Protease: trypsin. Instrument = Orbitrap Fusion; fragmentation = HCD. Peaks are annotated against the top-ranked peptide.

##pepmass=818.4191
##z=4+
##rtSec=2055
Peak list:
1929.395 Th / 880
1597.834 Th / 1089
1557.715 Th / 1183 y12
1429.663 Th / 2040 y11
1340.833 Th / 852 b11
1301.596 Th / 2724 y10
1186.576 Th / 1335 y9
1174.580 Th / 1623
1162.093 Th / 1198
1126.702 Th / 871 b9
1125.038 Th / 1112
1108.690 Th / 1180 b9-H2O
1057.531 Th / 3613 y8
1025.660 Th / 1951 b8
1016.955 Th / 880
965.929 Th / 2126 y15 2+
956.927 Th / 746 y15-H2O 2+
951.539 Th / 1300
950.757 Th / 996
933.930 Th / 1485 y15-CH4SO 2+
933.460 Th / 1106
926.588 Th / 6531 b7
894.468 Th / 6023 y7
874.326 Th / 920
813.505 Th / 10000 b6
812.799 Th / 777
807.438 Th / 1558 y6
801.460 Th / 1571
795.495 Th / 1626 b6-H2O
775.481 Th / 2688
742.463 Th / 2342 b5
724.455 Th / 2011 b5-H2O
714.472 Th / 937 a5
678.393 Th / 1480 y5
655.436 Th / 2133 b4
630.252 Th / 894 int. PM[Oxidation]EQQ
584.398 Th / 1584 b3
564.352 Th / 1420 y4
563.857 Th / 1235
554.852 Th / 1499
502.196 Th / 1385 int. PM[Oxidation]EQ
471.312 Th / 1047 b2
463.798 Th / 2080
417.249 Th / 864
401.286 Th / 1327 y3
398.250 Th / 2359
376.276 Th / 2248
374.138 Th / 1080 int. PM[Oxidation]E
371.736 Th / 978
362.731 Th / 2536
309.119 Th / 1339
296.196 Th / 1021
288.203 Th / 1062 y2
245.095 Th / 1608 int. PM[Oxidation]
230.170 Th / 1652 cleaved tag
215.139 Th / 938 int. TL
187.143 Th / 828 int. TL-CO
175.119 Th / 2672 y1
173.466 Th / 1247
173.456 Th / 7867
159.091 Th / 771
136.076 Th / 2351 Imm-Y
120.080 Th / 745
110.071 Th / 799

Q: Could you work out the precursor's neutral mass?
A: The calculation (m/z − 1.00728) × 4 returns 3269.647 Da.

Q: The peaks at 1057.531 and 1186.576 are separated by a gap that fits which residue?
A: For a gap of 129.045, the match is glutamate (E), with residue mass 129.043.

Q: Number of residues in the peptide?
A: Number of residues: 26.

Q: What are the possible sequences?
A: [TMT6plex]-LQLASAIVTLTPM[Oxidation]EQQDEYSENYILR
How sure: 90%
Lower-ranked matches: none

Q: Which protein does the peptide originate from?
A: Nuclear pore membrane glycoprotein 210-like (NUP210L, Q5VU65), residues 1026 to 1051.

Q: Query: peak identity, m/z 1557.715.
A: The ion at m/z 1557.715 is y12, corresponding to the last 12 residues (QQDEYSENYILR), charge 1+.